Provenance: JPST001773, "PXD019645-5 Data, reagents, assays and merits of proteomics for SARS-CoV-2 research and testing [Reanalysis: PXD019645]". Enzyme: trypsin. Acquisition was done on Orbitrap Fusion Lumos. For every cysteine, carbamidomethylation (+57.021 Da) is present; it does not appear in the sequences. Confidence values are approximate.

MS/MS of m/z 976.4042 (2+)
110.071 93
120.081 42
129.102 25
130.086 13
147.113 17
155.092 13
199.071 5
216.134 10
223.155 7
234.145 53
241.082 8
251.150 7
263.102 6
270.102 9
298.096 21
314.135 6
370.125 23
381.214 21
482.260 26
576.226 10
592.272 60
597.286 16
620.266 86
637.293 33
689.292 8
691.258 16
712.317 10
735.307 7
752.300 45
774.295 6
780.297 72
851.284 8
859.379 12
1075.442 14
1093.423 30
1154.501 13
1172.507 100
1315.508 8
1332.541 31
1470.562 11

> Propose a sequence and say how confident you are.
[Gln->pyro-Glu]-QEELHCPSEFDDTFSK
Assignment confidence: near certain, 99%

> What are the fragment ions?
110.071,immonium H
120.081,immonium F
129.102,y1-H2O
130.086,y1-NH3
147.113,y1
216.134,y2-H2O
223.155,int. LH-CO
234.145,y2
241.082,b2
251.150,int. LH
263.102,int. FD
270.102,int. HC-CO
298.096,int. HC
314.135,int. PSE
370.125,b3
381.214,y3
482.260,y4
576.226,int. PSEFD
592.272,a5
597.286,y5
620.266,b5
691.258,int. PSEFDD
712.317,y6
735.307,y12²⁺
752.300,a6
780.297,b6
859.379,y7
1093.423,b9
1154.501,y10-H2O
1172.507,y10
1315.508,y11-NH3
1332.541,y11
1470.562,b12

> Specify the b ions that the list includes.
b2, b3, b5, b6, b9 and b12.